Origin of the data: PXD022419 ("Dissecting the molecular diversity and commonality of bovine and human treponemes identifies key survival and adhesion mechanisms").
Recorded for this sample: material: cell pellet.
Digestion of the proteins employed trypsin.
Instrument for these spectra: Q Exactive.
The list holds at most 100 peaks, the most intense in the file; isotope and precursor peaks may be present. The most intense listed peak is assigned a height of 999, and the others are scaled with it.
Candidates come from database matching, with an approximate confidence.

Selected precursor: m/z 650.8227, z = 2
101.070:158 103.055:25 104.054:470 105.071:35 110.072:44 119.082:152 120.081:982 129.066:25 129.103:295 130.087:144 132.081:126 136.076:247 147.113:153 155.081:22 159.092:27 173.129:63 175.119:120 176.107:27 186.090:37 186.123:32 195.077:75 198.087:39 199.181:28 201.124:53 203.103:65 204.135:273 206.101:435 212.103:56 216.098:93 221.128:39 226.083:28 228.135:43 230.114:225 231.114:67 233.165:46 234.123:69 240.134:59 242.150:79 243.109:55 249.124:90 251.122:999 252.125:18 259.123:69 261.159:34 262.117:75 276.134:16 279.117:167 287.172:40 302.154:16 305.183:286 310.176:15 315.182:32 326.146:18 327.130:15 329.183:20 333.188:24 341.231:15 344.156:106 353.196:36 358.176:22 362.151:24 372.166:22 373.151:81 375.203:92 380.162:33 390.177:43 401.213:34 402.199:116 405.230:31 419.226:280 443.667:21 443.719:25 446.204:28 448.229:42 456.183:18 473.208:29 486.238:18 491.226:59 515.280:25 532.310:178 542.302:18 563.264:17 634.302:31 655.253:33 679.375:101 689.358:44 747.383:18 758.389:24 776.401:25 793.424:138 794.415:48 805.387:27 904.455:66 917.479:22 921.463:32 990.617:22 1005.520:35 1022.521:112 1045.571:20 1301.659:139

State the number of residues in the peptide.
11 residues in total.

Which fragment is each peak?
101.070 is immonium Q | 104.054 is immonium M | 120.081 is immonium F | 129.103 is y1-H2O | 130.087 is y1-NH3 | 147.113 is y1 | 186.123 is y2-H2O | 198.087 is internal NT-H2O | 204.135 is y2 | 212.103 is internal TQ-H2O | 216.098 is internal NT | 221.128 is internal FT-CO | 228.135 is internal LN | 230.114 is internal TQ | 231.114 is internal FT-H2O | 233.165 is internal FL-CO | 234.123 is internal NF-CO | 243.109 is internal QN | 249.124 is internal FT | 251.122 is a2 | 252.125 is a2 13C | 261.159 is internal FL | 262.117 is internal NF | 279.117 is b2 | 287.172 is y3-H2O | 305.183 is y3 | 326.146 is internal TQN-H2O | 329.183 is internal LNT | 344.156 is internal TQN | 362.151 is b3-H2O | 375.203 is internal NFL | 380.162 is b3 | 390.177 is internal QNF | 401.213 is y4-H2O | 402.199 is y4-NH3 | 419.226 is y4 | 491.226 is internal FTQN | 515.280 is y5-NH3 | 532.310 is y5 | 679.375 is y6 | 776.401 is y7-NH3 | 793.424 is y7 | 904.455 is y8-NH3 | 1022.521 is y9

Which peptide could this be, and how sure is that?
MFTQNFLNTGK
Confidence: 99%

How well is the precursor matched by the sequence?
+2.1 ppm, based on a calculated m/z of 650.8214.

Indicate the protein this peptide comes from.
Uncharacterized protein TP-0789 domain-containing protein (HMPREF9195_01203, A0AA87NMH0, Treponema medium), residues 249 to 259.

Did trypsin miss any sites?
No missed cleavages.